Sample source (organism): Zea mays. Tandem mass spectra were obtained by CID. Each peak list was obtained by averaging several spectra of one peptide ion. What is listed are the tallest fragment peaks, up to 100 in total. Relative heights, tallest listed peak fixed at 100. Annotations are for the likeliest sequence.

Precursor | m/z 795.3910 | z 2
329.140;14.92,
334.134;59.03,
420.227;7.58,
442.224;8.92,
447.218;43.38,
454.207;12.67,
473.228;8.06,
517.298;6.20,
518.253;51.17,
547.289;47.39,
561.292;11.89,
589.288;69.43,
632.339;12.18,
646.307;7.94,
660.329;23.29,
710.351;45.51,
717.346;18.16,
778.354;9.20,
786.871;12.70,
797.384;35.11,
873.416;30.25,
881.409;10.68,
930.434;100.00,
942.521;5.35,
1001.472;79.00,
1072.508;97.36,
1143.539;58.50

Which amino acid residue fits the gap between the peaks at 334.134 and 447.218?
The gap amounts to 113.084; the matching residue is leucine or isoleucine (L/I) at residue mass 113.084.

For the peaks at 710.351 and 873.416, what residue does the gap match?
The match is tyrosine (Y): gap 163.065, residue mass 163.063.

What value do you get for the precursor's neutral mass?
Subtract 1.00728 from the m/z and multiply the result by 2: 1588.767 Da.

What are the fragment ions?
930.43: y8
1072.51: y10
1001.47: y9
589.29: b6
334.13: b3
1143.54: y11
518.25: b5
547.29: y5
710.35: y6
447.22: b4
873.42: y7
660.33: b7
717.35: b8
786.87: parent-NH3++
632.34: a7
561.29: a6

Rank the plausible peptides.
DAFLAAAGYYPAFGR
Reliability: 99%
Competing matches: -

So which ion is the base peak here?
Assignment for m/z 930.434: y8, i.e. the last 8 residues (GYYPAFGR), charge 1+.

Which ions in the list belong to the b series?
b3, b4, b5, b6, b7 and b8.